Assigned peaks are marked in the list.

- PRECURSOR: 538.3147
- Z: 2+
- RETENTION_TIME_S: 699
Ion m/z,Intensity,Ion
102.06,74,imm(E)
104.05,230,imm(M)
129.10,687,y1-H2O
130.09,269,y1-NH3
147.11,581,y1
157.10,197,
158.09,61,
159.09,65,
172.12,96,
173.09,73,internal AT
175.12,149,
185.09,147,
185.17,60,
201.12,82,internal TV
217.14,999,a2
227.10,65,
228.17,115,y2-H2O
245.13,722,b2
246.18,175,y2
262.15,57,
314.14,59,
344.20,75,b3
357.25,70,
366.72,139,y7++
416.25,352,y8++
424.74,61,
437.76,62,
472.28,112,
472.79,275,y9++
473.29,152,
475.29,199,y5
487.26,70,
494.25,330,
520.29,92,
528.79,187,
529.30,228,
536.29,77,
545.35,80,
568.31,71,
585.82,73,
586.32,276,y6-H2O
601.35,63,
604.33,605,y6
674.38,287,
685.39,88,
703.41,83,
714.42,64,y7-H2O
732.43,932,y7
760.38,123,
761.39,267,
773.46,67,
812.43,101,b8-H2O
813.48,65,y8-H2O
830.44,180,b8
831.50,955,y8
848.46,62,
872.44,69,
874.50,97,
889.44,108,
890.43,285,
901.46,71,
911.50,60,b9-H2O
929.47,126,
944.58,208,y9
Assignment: MLVKEGATVK
Reliability: confident, 99%
Runners-up: none in contention
Formula: C47H86N12O14S; Theoretical neutral mass: 1074.6107 Da; Backbone bonds with an ion: 7 of 9; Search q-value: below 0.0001; Species: Cellulophaga lytica; Observed mass: 1074.615 Da; Order not fixed by the main ion series: G6-T8

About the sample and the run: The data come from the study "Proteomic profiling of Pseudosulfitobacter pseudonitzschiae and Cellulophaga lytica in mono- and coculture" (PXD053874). Species in the dataset: Cellulophaga lytica and Pseudosulfitobacter pseudonitzschiae. The sample: material: cells from agar colonies; medium: RMAR agar (1.2% agar). Digestion enzyme: trypsin. Acquisition details: instrument Orbitrap Exploris 480, fragmentation HCD.